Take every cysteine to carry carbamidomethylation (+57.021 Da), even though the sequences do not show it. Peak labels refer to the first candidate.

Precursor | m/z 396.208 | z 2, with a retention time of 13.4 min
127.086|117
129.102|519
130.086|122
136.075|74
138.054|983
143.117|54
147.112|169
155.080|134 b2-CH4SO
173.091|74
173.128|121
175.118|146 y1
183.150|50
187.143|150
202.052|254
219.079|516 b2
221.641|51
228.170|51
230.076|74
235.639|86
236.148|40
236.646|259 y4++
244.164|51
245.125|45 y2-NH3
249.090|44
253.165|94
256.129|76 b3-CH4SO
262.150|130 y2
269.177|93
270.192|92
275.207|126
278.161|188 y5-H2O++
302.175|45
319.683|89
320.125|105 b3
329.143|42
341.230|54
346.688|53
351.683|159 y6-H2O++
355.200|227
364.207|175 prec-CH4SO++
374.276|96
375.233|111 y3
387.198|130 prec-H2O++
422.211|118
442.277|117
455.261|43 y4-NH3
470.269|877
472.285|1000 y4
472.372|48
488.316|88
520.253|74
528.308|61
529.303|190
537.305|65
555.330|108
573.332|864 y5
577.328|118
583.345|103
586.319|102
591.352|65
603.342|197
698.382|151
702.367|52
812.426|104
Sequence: AM(ox)TPLSR
Match probability: 0.99
Formula: C32H58N10O11S; Explained intensity: 38%; Protein: Tubulin-specific chaperone D (tbcd-1, Q19493); Protein positions: 100-106; Stretches of unproven order: A1-M2

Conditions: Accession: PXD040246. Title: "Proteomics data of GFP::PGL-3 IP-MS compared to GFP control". Sample: Caenorhabditis elegans. Sample details: material: embryos; treatment: heat stress (26 °C); extract: GFP-Trap immunoprecipitation. Protease used: trypsin. Spectra were recorded on Orbitrap Exploris 480 using HCD fragmentation.